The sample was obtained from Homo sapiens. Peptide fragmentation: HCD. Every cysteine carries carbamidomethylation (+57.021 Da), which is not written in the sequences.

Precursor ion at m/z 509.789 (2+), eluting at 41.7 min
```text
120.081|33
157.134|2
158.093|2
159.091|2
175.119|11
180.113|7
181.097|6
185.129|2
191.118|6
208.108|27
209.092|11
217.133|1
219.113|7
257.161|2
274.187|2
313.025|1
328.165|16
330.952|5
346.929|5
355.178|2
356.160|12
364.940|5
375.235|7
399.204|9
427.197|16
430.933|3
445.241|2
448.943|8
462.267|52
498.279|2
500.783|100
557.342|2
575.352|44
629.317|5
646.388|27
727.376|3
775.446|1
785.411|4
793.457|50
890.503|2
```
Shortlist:
#1 QPFALSTVR | 0.99
Mods: none
Chemical formula: C46H75N13O13
Theoretical neutral mass: 1017.5607 Da
Explained intensity: 84%
Bond coverage: 8 of 8
Order not shown by the fragments: none
Assigned peaks: 120.081 = immonium F, 157.134 = internal-AL-CO, 158.093 = y1-NH3+, 175.119 = y1+, 185.129 = internal-AL, 191.118 = internal-FA-CO, 208.108 = b2-H2O+, 209.092 = b2-NH3+, 219.113 = internal-FA, 257.161 = y2-NH3+, 274.187 = y2+, 355.178 = b3-H2O+, 356.160 = b3-NH3+, 375.235 = y3+, 427.197 = b4-NH3+, 445.241 = y4-NH3+, 462.267 = y4+, 500.783 = precursor-H2O++, 557.342 = y5-H2O+, 575.352 = y5+, 646.388 = y6+, 727.376 = b7-H2O+, 775.446 = y7-H2O+, 793.457 = y7+, 890.503 = y8+